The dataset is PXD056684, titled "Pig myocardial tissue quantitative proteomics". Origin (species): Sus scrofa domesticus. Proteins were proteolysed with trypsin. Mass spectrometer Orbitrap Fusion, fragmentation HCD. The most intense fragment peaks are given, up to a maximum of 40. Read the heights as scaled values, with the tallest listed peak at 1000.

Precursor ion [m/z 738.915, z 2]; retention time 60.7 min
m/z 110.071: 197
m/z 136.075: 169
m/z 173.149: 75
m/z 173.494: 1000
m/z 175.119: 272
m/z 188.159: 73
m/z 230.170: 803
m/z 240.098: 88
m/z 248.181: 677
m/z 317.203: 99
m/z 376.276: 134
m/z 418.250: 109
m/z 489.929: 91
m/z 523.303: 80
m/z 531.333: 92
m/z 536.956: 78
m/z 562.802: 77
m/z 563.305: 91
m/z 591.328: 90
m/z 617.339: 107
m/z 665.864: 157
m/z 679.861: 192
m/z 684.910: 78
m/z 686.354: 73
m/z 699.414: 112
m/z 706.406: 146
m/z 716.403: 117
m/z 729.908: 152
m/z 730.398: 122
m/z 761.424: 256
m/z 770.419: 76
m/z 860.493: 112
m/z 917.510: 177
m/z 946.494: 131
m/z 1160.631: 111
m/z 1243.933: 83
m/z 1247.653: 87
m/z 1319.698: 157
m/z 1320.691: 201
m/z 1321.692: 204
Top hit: [+229.1629]-STITEVGLQSGR [secure]
Chemical formula: C59[13C]4H110N17[15N]O22 | Intensity explained: 37% | Specificity: one end was not made by the enzyme
Annotated peaks:
  230.170 cleaved tag
  175.119 y1
  761.424 b5
  917.510 b7
  729.908 precursor-18^2+
  946.494 y9
  730.398 precursor-17^2+
  716.403 y7
  860.493 b6
  1160.631 y11
  418.250 b2
  617.339 y6
  317.203 b1
  531.333 b3